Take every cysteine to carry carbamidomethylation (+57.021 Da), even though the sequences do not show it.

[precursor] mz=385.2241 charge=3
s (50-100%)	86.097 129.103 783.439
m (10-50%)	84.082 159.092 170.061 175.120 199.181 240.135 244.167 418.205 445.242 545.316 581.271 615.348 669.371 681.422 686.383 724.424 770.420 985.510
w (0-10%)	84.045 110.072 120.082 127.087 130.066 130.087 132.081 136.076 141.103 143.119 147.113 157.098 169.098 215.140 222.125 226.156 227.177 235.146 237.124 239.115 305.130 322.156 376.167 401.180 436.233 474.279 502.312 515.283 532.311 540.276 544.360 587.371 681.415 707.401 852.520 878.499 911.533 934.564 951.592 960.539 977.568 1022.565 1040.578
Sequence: IEKPAGISNPK, probability 99%
Mods: none
Calculated mass: 1152.6503 Da
Backbone bonds with an ion: 8 of 10
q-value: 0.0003
Residues whose order the peaks leave open: G6-I7, S8-N9
Matched peaks: {"84.045": "imm. E-H2O", "84.082": "imm. K-NH3", "86.097": "imm. L/I", "129.103": "y1-H2O", "130.087": "y1-NH3", "147.113": "y1", "215.140": "a2", "226.156": "y2-H2O", "244.167": "y2", "445.242": "y4", "540.276": "internal PAGISN", "615.348": "y6", "686.383": "y7", "783.439": "y8", "911.533": "y9", "1022.565": "y10-H2O", "1040.578": "y10"}

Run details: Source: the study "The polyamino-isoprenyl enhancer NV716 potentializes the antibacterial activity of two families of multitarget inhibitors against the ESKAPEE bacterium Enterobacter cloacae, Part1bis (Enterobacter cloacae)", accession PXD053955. Sample organism: Enterobacter cloacae. The sample: strain: ATCC 23355; material: cell lysate; extract: streptavidin enrichment of click-labelled proteins. The digesting enzyme was trypsin. Spectra from Q Exactive Plus. Multiply charged fragments may be listed at their singly charged m/z, since the data were charge-deconvoluted.